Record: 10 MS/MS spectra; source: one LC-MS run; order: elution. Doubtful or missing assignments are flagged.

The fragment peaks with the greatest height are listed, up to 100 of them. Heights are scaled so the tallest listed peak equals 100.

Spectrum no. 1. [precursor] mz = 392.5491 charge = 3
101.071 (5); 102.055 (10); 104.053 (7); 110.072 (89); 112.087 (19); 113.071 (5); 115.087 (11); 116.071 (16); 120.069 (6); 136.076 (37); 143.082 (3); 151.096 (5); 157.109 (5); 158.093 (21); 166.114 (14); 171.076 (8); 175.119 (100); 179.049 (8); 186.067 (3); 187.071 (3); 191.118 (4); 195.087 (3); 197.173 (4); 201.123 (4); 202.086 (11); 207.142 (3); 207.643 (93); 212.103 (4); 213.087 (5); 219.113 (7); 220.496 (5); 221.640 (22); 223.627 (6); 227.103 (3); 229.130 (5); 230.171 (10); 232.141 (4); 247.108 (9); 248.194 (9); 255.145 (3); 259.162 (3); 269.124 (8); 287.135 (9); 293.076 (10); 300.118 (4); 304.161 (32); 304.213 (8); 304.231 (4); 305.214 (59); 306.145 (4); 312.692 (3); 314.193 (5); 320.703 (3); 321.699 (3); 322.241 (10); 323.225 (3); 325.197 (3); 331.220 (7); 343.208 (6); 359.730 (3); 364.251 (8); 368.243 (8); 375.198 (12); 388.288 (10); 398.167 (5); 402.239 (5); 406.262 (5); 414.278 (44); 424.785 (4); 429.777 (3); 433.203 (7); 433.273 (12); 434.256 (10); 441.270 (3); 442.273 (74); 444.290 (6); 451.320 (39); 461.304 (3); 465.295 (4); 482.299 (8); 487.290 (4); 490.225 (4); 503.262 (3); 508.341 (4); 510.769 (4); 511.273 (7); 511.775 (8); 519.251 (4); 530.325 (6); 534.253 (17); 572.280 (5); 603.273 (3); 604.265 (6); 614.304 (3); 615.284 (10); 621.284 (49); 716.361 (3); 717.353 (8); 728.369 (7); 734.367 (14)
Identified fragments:
- 175.119: y1
- 304.161: y2
- 433.203: y3
- 534.253: y4
- 621.284: y5
- 734.367: y6
- 442.273: b1
- 221.640: b1 2+
- 321.699: b3 2+
- 157.109: y1-H2O
- 158.093: y1-NH3
- 287.135: y2-NH3
- 603.273: y5-H2O
- 716.361: y6-H2O
- 312.692: b3-H2O 2+
- 414.278: a1
- 201.123: int(LS)
- 102.055: immonium E
- 110.072: immonium H
- 112.087: immonium R-NH3
- 305.214: whole tag
Assignment: (+304.21)-HLSTEER
Posterior probability: 95%
Monoisotopic mass: 1174.6267 Da | Bonds covered: 6 of 6

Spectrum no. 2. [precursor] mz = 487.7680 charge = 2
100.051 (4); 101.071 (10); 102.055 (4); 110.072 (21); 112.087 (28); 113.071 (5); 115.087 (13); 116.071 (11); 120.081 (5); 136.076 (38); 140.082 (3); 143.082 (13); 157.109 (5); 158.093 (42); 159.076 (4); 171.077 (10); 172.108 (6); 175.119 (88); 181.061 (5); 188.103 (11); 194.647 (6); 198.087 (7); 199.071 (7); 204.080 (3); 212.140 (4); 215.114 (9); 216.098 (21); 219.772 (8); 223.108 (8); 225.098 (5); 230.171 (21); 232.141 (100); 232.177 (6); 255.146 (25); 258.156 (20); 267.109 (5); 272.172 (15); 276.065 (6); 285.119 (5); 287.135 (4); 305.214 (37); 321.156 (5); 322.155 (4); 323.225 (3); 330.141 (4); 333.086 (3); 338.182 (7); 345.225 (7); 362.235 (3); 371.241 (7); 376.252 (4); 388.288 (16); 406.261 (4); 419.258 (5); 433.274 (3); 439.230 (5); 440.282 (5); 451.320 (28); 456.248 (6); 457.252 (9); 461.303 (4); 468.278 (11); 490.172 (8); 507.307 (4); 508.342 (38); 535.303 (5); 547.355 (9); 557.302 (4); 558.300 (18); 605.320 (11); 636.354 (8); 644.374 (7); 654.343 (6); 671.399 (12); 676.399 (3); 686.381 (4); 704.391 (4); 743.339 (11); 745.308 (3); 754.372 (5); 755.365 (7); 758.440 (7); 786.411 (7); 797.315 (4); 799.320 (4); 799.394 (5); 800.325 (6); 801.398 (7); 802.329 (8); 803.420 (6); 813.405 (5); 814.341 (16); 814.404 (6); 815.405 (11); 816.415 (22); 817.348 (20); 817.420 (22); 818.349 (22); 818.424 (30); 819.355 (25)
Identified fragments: no assignments
Assignment: no peptide assigned

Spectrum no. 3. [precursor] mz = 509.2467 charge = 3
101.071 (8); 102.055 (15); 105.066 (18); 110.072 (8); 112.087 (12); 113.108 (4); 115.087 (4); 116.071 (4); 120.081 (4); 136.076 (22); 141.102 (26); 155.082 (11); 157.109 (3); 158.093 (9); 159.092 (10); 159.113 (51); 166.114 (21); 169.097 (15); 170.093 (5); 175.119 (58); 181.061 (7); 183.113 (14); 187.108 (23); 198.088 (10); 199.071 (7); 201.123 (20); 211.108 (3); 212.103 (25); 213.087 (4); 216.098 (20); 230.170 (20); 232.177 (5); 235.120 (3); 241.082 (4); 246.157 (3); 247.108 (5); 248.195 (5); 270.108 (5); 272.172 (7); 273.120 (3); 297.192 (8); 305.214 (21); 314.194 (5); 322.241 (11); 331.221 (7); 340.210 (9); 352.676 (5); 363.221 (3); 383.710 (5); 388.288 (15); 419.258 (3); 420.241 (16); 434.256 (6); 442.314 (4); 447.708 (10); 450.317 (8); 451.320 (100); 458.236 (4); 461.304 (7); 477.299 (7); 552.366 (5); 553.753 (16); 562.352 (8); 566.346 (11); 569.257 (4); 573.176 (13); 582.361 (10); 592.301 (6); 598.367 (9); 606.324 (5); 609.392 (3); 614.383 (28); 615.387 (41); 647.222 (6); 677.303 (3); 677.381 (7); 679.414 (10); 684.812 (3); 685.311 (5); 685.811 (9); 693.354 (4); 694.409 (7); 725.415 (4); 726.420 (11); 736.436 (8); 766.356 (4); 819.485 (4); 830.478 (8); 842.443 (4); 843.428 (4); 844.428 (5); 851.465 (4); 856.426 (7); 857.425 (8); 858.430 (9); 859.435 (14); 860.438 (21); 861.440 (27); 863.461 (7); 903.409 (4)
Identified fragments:
- 175.119: y1
- 331.221: y2
- 166.114: y2 2+
- 352.676: y6 2+
- 553.753: y9 2+
- 420.241: b1
- 606.324: b2
- 693.354: b3
- 157.109: y1-H2O
- 158.093: y1-NH3
- 314.194: y2-NH3
- 102.055: immonium E
- 112.087: immonium R-NH3
- 159.092: immonium W
- 305.214: whole tag
Assignment: (+304.21)-DWSENSGDRR
Posterior probability: 55%
Also possible: anything else (45%)

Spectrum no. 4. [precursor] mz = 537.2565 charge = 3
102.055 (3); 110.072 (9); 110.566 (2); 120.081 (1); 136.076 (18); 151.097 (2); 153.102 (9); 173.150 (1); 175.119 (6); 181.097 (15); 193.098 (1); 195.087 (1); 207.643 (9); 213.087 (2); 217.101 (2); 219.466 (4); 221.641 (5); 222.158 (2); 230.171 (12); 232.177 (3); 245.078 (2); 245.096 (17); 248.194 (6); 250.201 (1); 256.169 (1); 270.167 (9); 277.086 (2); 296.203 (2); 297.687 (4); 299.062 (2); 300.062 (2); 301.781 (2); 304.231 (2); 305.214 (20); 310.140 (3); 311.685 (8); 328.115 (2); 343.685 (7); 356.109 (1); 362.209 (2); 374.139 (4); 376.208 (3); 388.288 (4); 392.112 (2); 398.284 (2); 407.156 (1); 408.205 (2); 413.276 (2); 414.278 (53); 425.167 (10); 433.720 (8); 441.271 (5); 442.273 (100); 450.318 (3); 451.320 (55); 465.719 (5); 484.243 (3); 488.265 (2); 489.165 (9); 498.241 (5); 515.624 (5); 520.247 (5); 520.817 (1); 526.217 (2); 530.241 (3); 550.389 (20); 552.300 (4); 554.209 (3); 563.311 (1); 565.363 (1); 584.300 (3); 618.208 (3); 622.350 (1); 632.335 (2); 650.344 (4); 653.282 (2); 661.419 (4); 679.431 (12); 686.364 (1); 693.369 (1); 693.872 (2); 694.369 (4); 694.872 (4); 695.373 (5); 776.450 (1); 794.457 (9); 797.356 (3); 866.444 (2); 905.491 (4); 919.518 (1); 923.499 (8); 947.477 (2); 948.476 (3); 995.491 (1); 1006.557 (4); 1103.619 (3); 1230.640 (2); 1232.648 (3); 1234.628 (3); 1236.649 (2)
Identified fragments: no assignments
Assignment: unidentified

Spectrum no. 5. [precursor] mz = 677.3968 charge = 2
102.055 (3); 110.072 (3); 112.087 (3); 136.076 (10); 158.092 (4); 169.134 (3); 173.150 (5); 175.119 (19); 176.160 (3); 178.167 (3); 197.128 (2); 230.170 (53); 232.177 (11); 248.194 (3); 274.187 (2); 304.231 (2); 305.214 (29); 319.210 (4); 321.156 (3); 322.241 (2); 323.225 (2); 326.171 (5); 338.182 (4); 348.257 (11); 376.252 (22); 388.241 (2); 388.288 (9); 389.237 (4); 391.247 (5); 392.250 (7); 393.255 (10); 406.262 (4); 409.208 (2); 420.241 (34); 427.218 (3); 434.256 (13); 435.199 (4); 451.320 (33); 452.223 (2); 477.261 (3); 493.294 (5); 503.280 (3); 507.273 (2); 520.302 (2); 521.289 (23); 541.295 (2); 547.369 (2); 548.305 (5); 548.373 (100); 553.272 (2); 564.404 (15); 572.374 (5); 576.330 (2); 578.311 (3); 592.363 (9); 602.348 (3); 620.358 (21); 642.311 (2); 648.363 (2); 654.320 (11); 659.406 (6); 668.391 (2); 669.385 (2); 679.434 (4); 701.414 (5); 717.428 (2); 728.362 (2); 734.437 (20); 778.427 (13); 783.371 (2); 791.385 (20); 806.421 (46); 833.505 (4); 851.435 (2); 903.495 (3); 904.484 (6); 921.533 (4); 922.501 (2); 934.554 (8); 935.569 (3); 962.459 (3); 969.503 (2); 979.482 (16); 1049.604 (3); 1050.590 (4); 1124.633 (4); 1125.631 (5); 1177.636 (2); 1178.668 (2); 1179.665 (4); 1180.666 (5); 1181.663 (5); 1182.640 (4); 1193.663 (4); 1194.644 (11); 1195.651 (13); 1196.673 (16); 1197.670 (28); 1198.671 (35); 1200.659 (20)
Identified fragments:
- 451.320: y1
- 548.373: y2
- 734.437: y4
- 833.505: y5
- 934.554: y6
- 420.241: b1
- 521.289: b2
- 620.358: b3
- 806.421: b5
- 659.406: y3-H2O
- 503.280: b2-H2O
- 602.348: b3-H2O
- 392.250: a1
- 493.294: a2
- 592.363: a3
- 778.427: a5
- 668.391: parent-H2O 2+
- 102.055: immonium E
- 305.214: whole tag
Assignment: (+304.21)-DTVGEPK(+304.21)
Posterior probability: 60%
Also possible: anything else (40%)

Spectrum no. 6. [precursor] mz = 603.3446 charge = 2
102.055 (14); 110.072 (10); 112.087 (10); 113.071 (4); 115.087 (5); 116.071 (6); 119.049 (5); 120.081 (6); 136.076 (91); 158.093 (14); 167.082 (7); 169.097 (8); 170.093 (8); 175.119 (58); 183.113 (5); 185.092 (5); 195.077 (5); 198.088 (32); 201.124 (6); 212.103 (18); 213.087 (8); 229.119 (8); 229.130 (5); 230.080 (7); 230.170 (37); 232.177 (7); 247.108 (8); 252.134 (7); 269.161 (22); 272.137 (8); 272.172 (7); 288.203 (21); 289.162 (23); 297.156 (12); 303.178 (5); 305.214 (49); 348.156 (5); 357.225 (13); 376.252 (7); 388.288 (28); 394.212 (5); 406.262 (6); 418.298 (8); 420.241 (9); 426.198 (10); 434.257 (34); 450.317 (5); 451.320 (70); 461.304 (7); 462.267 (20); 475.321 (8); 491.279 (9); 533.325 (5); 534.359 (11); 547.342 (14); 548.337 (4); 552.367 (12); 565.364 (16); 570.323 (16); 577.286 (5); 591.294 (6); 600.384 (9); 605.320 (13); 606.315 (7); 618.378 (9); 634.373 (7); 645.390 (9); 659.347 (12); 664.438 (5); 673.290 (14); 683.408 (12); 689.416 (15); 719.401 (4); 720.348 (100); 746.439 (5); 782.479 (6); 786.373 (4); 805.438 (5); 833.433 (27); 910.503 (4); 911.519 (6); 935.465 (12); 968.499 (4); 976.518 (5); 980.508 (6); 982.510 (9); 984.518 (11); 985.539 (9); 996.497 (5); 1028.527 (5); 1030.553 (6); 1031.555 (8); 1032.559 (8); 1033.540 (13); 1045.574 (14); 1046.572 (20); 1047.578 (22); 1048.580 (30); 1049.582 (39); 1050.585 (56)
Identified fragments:
- 175.119: y1
- 289.162: y2
- 659.347: y6
- 418.298: b1
- 547.342: b2
- 618.378: b3
- 689.416: b4
- 158.093: y1-NH3
- 272.137: y2-NH3
- 102.055: immonium E
- 112.087: immonium R-NH3
- 305.214: whole tag
Assignment: (+304.21)-LEAAVENR
Posterior probability: 75%
Also possible: anything else (25%)

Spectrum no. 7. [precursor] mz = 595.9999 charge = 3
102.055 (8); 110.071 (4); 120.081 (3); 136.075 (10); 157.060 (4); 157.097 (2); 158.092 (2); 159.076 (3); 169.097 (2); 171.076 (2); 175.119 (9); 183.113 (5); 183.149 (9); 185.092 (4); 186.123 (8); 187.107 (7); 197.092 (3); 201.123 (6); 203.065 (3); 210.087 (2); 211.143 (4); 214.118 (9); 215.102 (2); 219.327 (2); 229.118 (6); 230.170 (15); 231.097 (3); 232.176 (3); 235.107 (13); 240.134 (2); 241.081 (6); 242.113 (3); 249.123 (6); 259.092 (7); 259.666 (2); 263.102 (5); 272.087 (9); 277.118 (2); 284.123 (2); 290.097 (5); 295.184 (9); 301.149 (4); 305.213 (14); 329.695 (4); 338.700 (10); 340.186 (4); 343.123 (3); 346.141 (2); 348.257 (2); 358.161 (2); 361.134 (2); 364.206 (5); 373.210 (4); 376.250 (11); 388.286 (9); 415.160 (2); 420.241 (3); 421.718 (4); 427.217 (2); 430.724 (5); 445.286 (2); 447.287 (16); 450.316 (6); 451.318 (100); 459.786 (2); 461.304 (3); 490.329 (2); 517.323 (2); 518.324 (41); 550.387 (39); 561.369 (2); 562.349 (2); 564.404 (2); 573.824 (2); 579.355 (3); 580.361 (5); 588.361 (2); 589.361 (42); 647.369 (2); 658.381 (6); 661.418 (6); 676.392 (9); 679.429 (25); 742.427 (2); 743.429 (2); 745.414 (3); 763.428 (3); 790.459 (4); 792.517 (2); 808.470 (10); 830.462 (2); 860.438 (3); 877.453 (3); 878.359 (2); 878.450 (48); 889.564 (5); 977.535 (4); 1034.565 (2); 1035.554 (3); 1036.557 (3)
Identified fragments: no assignments
Assignment: no peptide assigned

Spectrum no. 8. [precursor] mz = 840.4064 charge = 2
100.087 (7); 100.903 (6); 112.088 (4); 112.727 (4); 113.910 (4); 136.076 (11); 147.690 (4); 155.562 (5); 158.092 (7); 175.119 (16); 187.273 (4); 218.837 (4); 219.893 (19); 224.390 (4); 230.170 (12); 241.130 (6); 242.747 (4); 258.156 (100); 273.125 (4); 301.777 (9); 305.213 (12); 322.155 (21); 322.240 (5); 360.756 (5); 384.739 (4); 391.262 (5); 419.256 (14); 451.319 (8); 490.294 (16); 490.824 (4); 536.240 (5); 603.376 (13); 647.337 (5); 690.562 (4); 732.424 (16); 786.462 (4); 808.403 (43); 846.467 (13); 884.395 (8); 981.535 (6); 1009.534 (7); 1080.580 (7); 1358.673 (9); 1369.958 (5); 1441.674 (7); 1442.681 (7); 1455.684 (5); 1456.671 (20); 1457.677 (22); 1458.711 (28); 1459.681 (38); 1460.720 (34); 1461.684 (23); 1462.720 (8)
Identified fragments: no assignments
Assignment: no peptide assigned

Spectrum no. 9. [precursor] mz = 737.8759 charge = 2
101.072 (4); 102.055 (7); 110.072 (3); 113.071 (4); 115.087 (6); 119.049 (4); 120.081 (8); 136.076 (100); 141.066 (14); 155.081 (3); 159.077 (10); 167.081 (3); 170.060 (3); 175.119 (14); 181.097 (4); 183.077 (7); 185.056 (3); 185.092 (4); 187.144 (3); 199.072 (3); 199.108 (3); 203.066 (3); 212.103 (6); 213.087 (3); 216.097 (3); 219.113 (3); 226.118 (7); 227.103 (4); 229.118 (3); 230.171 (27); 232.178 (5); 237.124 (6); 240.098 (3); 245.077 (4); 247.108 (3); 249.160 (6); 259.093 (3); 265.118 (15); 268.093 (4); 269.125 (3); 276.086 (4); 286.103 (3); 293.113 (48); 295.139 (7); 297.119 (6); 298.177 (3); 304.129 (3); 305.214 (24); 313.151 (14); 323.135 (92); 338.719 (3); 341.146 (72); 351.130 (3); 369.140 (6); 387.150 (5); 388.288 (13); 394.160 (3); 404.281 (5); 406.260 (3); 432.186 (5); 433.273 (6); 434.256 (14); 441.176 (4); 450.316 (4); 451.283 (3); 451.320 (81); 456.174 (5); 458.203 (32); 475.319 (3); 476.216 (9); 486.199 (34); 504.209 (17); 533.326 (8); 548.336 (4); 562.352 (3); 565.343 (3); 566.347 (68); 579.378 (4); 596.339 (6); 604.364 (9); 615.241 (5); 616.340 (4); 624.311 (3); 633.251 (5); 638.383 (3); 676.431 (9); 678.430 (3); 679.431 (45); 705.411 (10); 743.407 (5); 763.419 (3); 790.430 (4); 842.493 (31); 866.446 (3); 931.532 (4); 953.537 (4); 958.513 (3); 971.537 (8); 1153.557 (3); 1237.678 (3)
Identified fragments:
- 451.320: y1
- 566.347: y2
- 679.431: y3
- 842.493: y4
- 971.537: y5
- 504.209: b4
- 633.251: b5
- 548.336: y2-H2O
- 213.087: b2-CH4SO
- 486.199: b4-H2O
- 615.241: b5-H2O
- 476.216: a4
- 101.072: immonium Q
- 102.055: immonium E
- 136.076: immonium Y
- 305.214: whole tag
Assignment: (+42.01)-M(+15.99)SVQEYLDK(+304.21)
Posterior probability: 50%
Also possible: anything else (50%)

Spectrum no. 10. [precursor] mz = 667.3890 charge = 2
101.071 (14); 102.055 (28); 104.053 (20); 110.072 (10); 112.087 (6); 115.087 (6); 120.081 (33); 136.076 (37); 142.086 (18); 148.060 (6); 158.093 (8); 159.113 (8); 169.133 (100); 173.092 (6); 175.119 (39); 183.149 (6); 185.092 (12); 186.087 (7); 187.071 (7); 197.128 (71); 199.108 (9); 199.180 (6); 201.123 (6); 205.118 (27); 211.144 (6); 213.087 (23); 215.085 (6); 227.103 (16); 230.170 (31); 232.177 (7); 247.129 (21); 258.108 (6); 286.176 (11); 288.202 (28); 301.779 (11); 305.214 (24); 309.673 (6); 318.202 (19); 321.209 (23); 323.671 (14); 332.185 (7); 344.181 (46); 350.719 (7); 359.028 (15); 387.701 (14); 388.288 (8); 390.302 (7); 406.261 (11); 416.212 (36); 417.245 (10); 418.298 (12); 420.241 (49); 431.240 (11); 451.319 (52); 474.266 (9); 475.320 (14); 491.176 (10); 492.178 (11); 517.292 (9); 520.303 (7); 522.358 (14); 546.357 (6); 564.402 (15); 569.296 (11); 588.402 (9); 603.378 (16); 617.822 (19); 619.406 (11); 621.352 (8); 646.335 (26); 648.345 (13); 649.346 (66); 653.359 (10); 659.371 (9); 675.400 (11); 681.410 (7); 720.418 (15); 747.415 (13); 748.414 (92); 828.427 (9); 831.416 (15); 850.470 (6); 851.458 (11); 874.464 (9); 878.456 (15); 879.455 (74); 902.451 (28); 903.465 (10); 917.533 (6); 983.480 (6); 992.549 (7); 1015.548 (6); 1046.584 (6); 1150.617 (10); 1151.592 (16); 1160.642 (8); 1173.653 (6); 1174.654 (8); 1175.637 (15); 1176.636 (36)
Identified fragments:
- 175.119: y1
- 288.202: y2
- 417.245: y3
- 659.371: y5
- 418.298: b1
- 546.357: b2
- 675.400: b3
- 917.533: b5
- 158.093: y1-NH3
- 390.302: a1
- 101.071: immonium Q
- 102.055: immonium E
- 112.087: immonium R-NH3
- 305.214: whole tag
Assignment: (+304.21)-LQEIEELR
Posterior probability: 80%
Also possible: anything else (20%)

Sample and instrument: The analysed material came from Arabidopsis thaliana. Experimental condition: material: seedlings; medium: MS solid medium. The digest was prepared with trypsin. How were the spectra acquired? On Q Exactive HF, using HCD.